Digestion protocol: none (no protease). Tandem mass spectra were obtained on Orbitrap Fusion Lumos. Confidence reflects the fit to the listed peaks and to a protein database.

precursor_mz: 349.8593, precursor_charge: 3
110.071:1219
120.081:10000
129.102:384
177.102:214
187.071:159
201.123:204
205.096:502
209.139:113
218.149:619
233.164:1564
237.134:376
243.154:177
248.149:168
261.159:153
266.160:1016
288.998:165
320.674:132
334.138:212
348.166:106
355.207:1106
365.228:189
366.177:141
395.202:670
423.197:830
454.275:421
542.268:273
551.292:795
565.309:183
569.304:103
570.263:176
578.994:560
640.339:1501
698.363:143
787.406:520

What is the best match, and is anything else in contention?
FLFGEVHKA, 99%

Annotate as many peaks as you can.
110.071 immonium H | 120.081 immonium F | 177.102 int FG-CO | 187.071 int GE | 201.123 y2-NH3 | 205.096 int FG | 209.139 int VH-CO | 218.149 y2 | 233.164 a2 | 237.134 int VH | 261.159 b2 | 266.160 int HK | 320.674 y6^2 | 334.138 int FGE | 348.166 int EVH-H2O | 355.207 y3 | 365.228 int VHK | 366.177 int EVH | 423.197 int GEVH | 454.275 y4 | 565.309 y5-H2O | 640.339 y6 | 787.406 y7

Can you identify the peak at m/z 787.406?
m/z 787.406 is y7: the last 7 residues (FGEVHKA), charge 1+.

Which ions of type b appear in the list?
b2.

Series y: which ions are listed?
y2, y3, y4, y6 and y7.

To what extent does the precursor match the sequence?
With a calculated m/z of 349.8589, the error comes to +1.1 ppm.